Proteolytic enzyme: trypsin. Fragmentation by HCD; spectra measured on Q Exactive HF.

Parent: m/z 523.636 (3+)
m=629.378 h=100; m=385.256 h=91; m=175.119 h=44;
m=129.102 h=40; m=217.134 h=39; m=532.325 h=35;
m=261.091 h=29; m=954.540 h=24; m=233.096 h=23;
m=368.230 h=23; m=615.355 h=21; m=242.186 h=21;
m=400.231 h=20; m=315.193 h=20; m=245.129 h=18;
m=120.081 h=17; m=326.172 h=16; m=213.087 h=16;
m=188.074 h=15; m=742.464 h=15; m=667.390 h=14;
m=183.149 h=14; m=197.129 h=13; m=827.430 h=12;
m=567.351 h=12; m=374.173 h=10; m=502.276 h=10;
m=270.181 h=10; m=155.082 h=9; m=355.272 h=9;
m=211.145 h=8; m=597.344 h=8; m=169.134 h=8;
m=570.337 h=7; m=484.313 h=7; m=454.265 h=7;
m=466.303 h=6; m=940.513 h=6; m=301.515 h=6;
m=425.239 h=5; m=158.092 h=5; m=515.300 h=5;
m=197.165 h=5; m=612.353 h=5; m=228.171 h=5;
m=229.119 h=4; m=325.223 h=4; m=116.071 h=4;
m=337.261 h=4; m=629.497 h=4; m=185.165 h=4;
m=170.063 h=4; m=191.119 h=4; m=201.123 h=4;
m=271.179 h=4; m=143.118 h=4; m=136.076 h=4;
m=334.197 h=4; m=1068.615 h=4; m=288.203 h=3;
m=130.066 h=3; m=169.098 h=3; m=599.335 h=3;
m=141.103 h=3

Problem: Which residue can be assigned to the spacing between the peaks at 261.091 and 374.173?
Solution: Difference 113.082, in line with leucine or isoleucine (L/I) (residue mass 113.084).

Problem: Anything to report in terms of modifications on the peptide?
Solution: Nope.

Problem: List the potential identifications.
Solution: MELKLPDLPFPLR
Estimated confidence: 0.99

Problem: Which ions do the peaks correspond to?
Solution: {"imm F": 120.081, "y1-NH3+": 158.092, "y1+": 175.119, "internal LP-CO": 183.149, "internal DL-CO": 201.123, "internal LP": 211.145, "internal PD": 213.087, "internal PF-CO": 217.134, "internal DL": 229.119, "a2+": 233.096, "internal LK": 242.186, "internal PF": 245.129, "b2+": 261.091, "y2-NH3+": 271.179, "y2+": 288.203, "y5++": 315.193, "internal LPD": 326.172, "internal LKL": 355.272, "y3-NH3+": 368.230, "b3+": 374.173, "y3+": 385.256, "internal KLPD": 454.265, "internal ELKL": 484.313, "b4+": 502.276, "y4-NH3+": 515.300, "y4+": 532.325, "b5-H2O+": 597.344, "y5-NH3+": 612.353, "b5+": 615.355, "y5+": 629.378, "y6+": 742.464, "b7+": 827.430, "b8+": 940.513, "y8+": 954.540}

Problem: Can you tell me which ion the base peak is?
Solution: The signal at m/z 629.378 corresponds to y5+, namely the last 5 residues (PFPLR), charge 1+.